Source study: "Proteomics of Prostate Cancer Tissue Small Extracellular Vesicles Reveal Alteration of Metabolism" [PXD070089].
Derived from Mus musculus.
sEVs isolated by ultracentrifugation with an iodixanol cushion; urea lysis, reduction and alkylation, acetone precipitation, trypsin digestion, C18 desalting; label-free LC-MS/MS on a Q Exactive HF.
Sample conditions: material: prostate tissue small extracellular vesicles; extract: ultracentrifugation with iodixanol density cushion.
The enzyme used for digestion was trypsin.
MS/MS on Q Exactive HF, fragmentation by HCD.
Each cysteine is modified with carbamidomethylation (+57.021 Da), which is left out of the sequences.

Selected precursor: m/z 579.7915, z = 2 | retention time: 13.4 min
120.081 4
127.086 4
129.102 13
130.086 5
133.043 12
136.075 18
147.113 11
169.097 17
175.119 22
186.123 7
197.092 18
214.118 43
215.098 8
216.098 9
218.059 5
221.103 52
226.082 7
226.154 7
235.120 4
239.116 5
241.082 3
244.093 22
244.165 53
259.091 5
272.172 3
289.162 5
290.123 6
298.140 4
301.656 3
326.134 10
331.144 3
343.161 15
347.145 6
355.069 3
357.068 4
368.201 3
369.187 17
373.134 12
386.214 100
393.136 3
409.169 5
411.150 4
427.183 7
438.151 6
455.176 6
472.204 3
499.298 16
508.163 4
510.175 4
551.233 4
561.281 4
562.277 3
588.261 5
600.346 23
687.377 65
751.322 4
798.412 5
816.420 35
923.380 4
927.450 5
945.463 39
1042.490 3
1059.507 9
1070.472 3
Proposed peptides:
1. VNEESTIPNR [0.99]
Formula: C47H79N15O19
Calculated monoisotopic mass: 1157.5677 Da
Matched intensity: 62%
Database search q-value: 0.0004
Protein's organism: Mus musculus
Measured neutral mass: 1157.568 Da
Peptide ends: one end was not made by the enzyme
Residues the ladder does not order: none
Identified fragments: {"386.214": "y3", "687.377": "y6", "214.118": "b2", "945.463": "y8", "816.420": "y7", "600.346": "y5", "175.119": "y1", "244.093": "internal NE", "197.092": "b2-NH3", "369.187": "y3-NH3", "499.298": "y4", "343.161": "b3", "373.134": "internal NEE", "326.134": "b3-NH3", "1059.507": "y9", "216.098": "internal NE-CO", "186.123": "a2", "226.082": "internal NE-H2O", "455.176": "b4-NH3", "798.412": "y7-H2O", "927.450": "y8-H2O", "259.091": "internal EE", "289.162": "y2", "241.082": "internal EE-H2O", "472.204": "b4", "368.201": "y3-H2O"}